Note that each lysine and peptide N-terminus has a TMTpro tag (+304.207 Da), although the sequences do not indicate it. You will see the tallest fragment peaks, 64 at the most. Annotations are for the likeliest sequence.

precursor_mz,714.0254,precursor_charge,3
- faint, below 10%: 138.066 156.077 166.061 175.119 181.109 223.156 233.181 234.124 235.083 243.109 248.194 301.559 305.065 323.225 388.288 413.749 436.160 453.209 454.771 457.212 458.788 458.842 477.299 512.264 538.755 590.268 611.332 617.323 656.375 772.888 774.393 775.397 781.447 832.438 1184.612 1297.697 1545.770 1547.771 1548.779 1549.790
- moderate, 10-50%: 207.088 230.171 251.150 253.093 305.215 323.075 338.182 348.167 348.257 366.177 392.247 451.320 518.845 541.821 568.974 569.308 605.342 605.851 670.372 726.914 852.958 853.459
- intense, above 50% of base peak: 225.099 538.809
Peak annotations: y2 at 323.08 | y3 at 436.16 | b1 at 392.25 | b3++ at 477.30 | b4++ at 541.82 | b5++ at 605.85 | b6++ at 670.37 | b7++ at 726.91 | b9++ at 852.96 | y2-H3PO4 at 225.10 | y2-H2O at 305.07 | y3-H3PO4 at 338.18 | y4-H3PO4 at 453.21 | y5-H3PO4 at 590.27 | int LHD at 366.18 | intact tag at 305.22 | b9++ iso1 at 853.46
First choice: SKEEQELHDIHS[Phospho]
Confidence: 99%
Also possible: n/a
Molecular formula: C76[13C]14H145N20[15N]4O33P; Calculated mass: 2139.0495 Da; Error: +2.3 ppm; Matched intensity: 41%; Backbone bonds with an ion: 8 of 11; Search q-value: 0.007; Observed mass: 2139.054 Da

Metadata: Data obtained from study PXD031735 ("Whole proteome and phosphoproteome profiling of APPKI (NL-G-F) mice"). Sample organism: Mus musculus. Brains lysed, digested, labeled with 16 TMT tags and pooled; basic pH RP fractionation, 95% phosphopeptide enrichment and 5% whole proteome; nano-LC 2.5 h (proteome) or 4 h (phospho) gradient on Q Exactive HF. Recorded for this sample: material: brain. The proteins were cleaved with trypsin. Setup: Q Exactive HF, HCD.